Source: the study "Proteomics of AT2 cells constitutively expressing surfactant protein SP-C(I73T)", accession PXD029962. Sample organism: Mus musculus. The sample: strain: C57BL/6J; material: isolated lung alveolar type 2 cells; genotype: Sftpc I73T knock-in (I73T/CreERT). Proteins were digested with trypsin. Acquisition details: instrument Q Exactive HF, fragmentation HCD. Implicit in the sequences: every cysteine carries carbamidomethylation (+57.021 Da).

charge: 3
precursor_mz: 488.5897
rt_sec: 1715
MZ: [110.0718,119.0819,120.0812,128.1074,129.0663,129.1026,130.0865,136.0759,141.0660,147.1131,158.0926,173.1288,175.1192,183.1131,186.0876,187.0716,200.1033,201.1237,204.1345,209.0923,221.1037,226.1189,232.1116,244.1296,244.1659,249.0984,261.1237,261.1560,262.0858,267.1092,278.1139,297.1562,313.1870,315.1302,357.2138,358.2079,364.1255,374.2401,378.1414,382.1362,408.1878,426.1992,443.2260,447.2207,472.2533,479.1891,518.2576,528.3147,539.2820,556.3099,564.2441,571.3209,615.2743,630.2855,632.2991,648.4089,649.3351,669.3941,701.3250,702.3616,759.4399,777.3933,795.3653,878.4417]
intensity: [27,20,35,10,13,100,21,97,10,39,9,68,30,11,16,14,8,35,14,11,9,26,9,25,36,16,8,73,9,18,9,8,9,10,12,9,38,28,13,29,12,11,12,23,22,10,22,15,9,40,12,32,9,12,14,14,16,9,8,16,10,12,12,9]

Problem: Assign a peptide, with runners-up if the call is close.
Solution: KDAQILYNAGENK
Match confidence: firm

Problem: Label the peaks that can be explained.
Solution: 129.1026: y1-H2O; 130.0865: y1-NH3; 136.0759: Imm-Y; 147.1131: y1; 226.1189: b2-H2O; 244.1296: b2; 261.1560: y2; 297.1562: b3-H2O; 313.1870: internal-AQI; 315.1302: internal-DAQ; 426.1992: b4-NH3; 443.2260: b4; 447.2207: y4; 518.2576: y5; 528.3147: a5; 539.2820: b5-NH3; 556.3099: b5; 615.2743: y6-NH3; 632.2991: y6; 669.3941: b6; 795.3653: y7
Likely interfering peptide: EHDPVGQMVNNPK (3+, m/z 488.90): 244.1659: y2; 267.1092: b2; 358.2079: y3; 382.1362: b3; 472.2533: y4; 479.1891: b4; 571.3209: y5; 702.3616: y6